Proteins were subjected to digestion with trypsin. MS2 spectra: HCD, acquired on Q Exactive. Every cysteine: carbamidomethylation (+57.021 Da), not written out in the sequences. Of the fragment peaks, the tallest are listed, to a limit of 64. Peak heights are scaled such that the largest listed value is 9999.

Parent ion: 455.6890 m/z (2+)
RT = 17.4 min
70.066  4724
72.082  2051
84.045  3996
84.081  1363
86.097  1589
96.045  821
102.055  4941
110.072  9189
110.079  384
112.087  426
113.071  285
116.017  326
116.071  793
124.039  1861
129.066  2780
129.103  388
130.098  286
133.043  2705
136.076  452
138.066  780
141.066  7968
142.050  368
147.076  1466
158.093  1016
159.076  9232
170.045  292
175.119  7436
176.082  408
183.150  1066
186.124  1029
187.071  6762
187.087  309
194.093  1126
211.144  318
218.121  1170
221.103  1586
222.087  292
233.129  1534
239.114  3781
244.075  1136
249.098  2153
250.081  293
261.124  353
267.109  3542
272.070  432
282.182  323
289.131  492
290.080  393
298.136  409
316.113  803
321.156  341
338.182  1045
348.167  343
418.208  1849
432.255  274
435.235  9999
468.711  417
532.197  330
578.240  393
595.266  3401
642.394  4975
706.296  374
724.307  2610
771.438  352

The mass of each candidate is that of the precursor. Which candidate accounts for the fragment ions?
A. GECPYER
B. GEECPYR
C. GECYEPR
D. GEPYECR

B = GEECPYR.

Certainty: almost certain, 99%
Ions assigned: 175.12 y1+ | 338.18 y2+ | 435.24 y3+ | 595.27 y4+ | 298.14 y4++ | 724.31 y5+ | 187.07 b2+ | 316.11 b3+ | 158.09 y1-NH3+ | 321.16 y2-NH3+ | 418.21 y3-NH3+ | 578.24 y4-NH3+ | 706.30 y5-H2O+ | 159.08 a2+ | 233.13 PY-CO internal | 261.12 PY internal | 272.07 EC-H2O internal | 290.08 EC internal | 70.07 Imm-P | 84.05 Imm-E-H2O | 102.06 Imm-E | 112.09 Imm-R-NH3 | 133.04 Imm-C(cam) | 136.08 Imm-Y